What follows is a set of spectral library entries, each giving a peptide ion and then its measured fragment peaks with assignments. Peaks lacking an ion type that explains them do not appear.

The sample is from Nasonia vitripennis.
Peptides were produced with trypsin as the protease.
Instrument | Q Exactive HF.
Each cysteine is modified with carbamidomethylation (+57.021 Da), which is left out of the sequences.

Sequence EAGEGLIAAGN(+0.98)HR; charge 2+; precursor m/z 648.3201
102.055; I=17 = a1
110.071; I=55 = imm. H
112.087; I=14 = imm. R-NH3
129.113; I=6 = imm. R
173.092; I=13 = a2
175.119; I=100 = y1
183.077; I=7 = b2-H2O
258.109; I=7 = b3
312.177; I=83 = y2
484.227; I=7 = y4
539.250; I=6 = b6-H2O
555.270; I=16 = y5
626.300; I=42 = y6
639.320; I=15 = prec-H2O^2
739.384; I=38 = y7
741.384; I=6 = b8
909.491; I=17 = y9
Confidence in the match: 98%

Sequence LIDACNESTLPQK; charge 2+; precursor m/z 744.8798
129.102; I=100 = y1-H2O
130.086; I=13 = y1-NH3
133.042; I=6 = imm. C(cam)
147.112; I=27 = y1
199.180; I=63 = a2
227.176; I=17 = b2
258.143; I=5 = y2-NH3
342.202; I=18 = b3
372.223; I=65 = y3
485.311; I=7 = y4
673.384; I=14 = y6
735.857; I=17 = prec-H2O^2
802.425; I=5 = y7
916.475; I=13 = y8
1076.511; I=20 = y9
1147.542; I=9 = y10
1262.565; I=32 = y11
Confidence in the match: 90%